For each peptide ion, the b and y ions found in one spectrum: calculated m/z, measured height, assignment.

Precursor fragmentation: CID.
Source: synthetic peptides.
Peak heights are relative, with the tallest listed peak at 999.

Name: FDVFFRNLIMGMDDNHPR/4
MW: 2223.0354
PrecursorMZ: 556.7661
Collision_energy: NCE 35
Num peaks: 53
175.096 34 y4+++
175.119 34 y1
205.119 10 y3++
213.438 39 y5+++
262.140 46 y4++
263.103 159 b2
272.172 69 y2
314.468 67 y8+++
319.654 36 y5++
358.148 74 y9+++
362.171 71 b3
377.167 36 y6++
395.843 34 y10+++
409.231 71 y3
433.538 48 y11+++
463.730 63 b7++
471.198 402 y8++
471.552 402 y12+++
509.239 96 b4
520.272 322 b8++
523.274 328 y4
523.586 328 y13+++
536.719 999 y9++
572.608 358 y14+++
576.814 636 b9++
593.261 247 y10++
638.300 57 y5
642.334 78 b10++
649.803 97 y11++
654.654 336 y16+++
656.308 76 b5
692.996 271 y17+++
706.824 77 y12++
736.365 143 b12++
753.327 66 y6
784.875 76 y13++
793.878 17 b13++
812.409 34 b6
851.392 30 b14++
858.409 15 y14++
884.368 25 y7
908.413 7 b15++
926.452 24 b7
941.389 27 y8
976.943 11 b16++
981.477 11 y16++
1025.469 1 b17++
1039.536 65 b8
1072.430 7 y9
1152.620 22 b9
1185.514 1 y10
1298.598 2 y11
1340.682 3 b11

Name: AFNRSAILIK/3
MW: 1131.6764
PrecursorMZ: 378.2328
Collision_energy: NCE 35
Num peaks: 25
147.113 27 y1
187.144 6 y3++
219.113 85 b2
243.686 36 y4++
245.132 23 b4++
260.197 24 y2
279.205 5 y5++
288.648 12 b5++
322.721 2 y6++
324.167 57 b6++
333.156 2 b3
373.281 17 y3
400.771 14 y7++
437.251 17 b8++
457.793 999 y8++
486.365 101 y4
489.257 12 b4
493.793 4 b9++
531.327 141 y9++
557.402 15 y5
576.289 5 b5
644.434 13 y6
647.326 39 b6
760.410 9 b7
873.494 4 b8

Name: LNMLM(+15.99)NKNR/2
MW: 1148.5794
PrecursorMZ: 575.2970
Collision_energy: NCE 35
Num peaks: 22
175.119 98 y1
228.134 453 b2
266.154 24 y4++
289.162 276 y2
339.671 28 y5++
359.175 376 b3
396.213 146 y6++
417.257 146 y3
431.220 18 b7++
461.733 999 y7++
472.259 127 b4
488.241 76 b8++
518.755 766 y8++
531.300 506 y4
619.294 72 b5
678.335 650 y5
733.337 82 b6
791.419 583 y6
861.432 101 b7
922.460 401 y7
975.475 116 b8
1036.503 20 y8

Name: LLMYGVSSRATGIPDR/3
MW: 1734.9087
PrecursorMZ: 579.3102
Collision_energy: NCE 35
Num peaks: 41
175.119 12 y1
194.103 1 y3++
227.175 176 b2
250.645 4 y4++
279.156 1 y5++
290.146 3 y2
329.680 7 y6++
358.216 61 b3
365.198 2 y7++
387.199 128 y3
443.249 45 y8++
486.765 62 y9++
500.283 29 y4
504.271 260 b9++
521.279 121 b4
530.281 150 y10++
539.789 106 b10++
557.304 251 y5
579.815 2 y11++
590.313 112 b11++
608.326 301 y12++
618.824 90 b12++
658.352 91 y6
675.366 154 b13++
677.369 72 b6
689.857 658 y13++
723.892 13 b14++
729.389 75 y7
755.378 999 y14++
764.401 30 b7
781.406 20 b15++
811.920 122 y15++
851.433 9 b8
885.490 4 y8
972.522 3 y9
1007.534 5 b9
1059.554 3 y10
1078.571 9 b10
1179.619 1 b11
1236.641 11 b12
1349.725 2 b13

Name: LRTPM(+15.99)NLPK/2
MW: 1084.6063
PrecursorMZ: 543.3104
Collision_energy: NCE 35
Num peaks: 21
236.150 7 y4++
244.166 461 y2
270.192 53 b2
308.168 11 b5++
357.250 48 y3
358.194 19 y6++
365.189 36 b6++
371.240 44 b3
408.718 15 y7++
421.731 63 b7++
468.293 14 b4
470.258 58 b8++
471.293 64 y4
486.768 19 y8++
615.328 59 b5
618.328 4 y5
715.381 49 y6
729.371 113 b6
816.428 117 y7
842.455 999 b7
939.508 24 b8

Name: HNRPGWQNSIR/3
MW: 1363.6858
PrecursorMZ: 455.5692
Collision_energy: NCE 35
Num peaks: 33
175.119 52 y1
188.121 1 y3++
204.609 6 b3++
245.143 2 y4++
252.109 89 b2
253.135 14 b4++
281.646 2 b5++
288.203 88 y2
309.172 8 y5++
374.686 25 b6++
375.235 18 y3
402.212 9 y6++
408.210 30 b3
430.722 42 y7++
438.715 47 b7++
479.249 30 y8++
489.278 56 y4
495.736 22 b8++
505.263 84 b4
539.252 57 b9++
557.299 999 y9++
562.284 14 b5
595.794 29 b10++
614.321 543 y10++
617.337 33 y5
748.364 7 b6
803.416 3 y6
860.437 6 y7
876.422 3 b7
957.490 19 y8
990.465 1 b8
1077.497 1 b9
1113.591 1 y9

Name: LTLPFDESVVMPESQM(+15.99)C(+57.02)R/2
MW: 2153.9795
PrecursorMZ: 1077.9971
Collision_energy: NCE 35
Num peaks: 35
328.223 2 b3
335.150 4 y2
425.276 3 b4
482.185 17 y3
572.344 8 b5
577.244 14 y9++
610.244 16 y4
670.294 5 y11++
687.371 25 b6
697.276 65 y5
792.329 5 y13++
816.414 14 b7
826.318 20 y6
903.446 10 b8
914.389 431 y15++
923.371 999 y7
970.931 192 y16++
1002.514 40 b9
1021.455 12 y17++
1054.411 616 y8
1101.583 135 b10
1153.480 327 y9
1232.623 101 b11
1252.548 58 y10
1329.676 3 b12
1339.580 64 y11
1458.719 28 b13
1468.623 45 y12
1545.750 7 b14
1583.650 10 y13
1673.809 10 b15
1730.718 2 y14
1820.844 4 b16
1827.771 16 y15
1980.875 9 b17

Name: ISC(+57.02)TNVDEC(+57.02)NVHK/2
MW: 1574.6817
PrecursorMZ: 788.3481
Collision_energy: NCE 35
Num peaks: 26
284.172 97 y2
361.154 15 b3
383.240 37 y3
393.682 9 y6++
451.195 6 y7++
462.202 22 b4
497.283 99 y4
557.751 47 y9++
576.245 52 b5
608.275 38 y10++
657.314 322 y5
675.313 182 b6
688.290 644 y11++
715.295 120 b12++
731.806 480 y12++
901.383 999 y7
919.383 44 b8
1000.452 319 y8
1079.413 27 b9
1114.495 331 y9
1193.456 24 b10
1215.542 256 y10
1292.525 112 b11
1375.573 37 y11
1429.583 143 b12
1462.605 3 y12

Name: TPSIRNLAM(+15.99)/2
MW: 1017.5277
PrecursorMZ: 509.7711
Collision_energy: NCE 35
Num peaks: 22
166.053 392 y1
199.108 167 b2
237.090 264 y2
278.166 12 b5++
286.140 33 b3
335.188 13 b6++
350.174 38 y3
367.205 17 y6++
391.730 97 b7++
399.224 41 b4
410.721 231 y7++
427.248 277 b8++
459.247 997 y8++
464.217 76 y4
555.325 112 b5
620.318 314 y5
669.368 62 b6
733.403 118 y6
782.452 411 b7
820.435 480 y7
853.489 999 b8
917.487 23 y8

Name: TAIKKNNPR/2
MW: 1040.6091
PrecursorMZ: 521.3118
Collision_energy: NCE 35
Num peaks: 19
173.092 48 b2
175.119 316 y1
250.632 8 y4++
272.172 178 y2
286.176 67 b3
378.727 130 y6++
386.215 213 y3
414.271 101 b4
434.256 61 b8++
435.269 267 y7++
500.258 999 y4
542.366 71 b5
628.353 363 y5
656.409 48 b6
756.448 173 y6
770.452 48 b7
867.505 92 b8
869.532 127 y7
940.569 8 y8

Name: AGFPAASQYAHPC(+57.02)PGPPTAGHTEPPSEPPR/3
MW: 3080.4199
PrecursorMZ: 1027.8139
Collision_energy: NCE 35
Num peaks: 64
341.680 4 y6++
369.224 202 y3
373.187 10 b4
390.206 13 y7++
444.224 21 b5
454.727 9 y8++
498.267 8 y4
505.251 6 y9++
515.261 42 b6
551.259 7 b11++
573.781 59 y10++
585.299 18 y5
599.786 5 b12++
602.291 24 y11++
602.293 24 b7
637.810 24 y12++
679.801 18 b13++
682.352 36 y6
688.334 7 y13++
728.327 15 b14++
730.352 17 b8
736.860 29 y14++
756.838 30 b15++
779.405 999 y7
785.386 213 y15++
805.364 21 b16++
813.897 31 y16++
853.891 57 b17++
862.424 528 y17++
893.415 37 b9
904.415 20 b18++
908.447 130 y8
939.933 47 b19++
942.439 123 y18++
964.452 116 b10
968.444 27 b20++
1009.495 501 y9
1036.973 45 b21++
1059.495 156 y20++
1095.013 248 y21++
1101.511 513 b11
1146.554 62 y10
1152.019 805 b23++
1176.545 293 y22++
1198.564 10 b12
1203.575 166 y11
1249.071 4 b25++
1284.090 492 y24++
1358.595 235 b13
1375.660 23 y13
1405.635 38 b28++
1454.161 11 b29++
1455.647 19 b14
1472.713 37 y14
1512.669 95 b15
1569.766 37 y15
1609.722 7 b16
1626.787 6 y16
1706.774 6 b17
1723.840 68 y17
1878.859 18 b19
1883.870 2 y18
1935.881 26 b20
1980.923 25 y19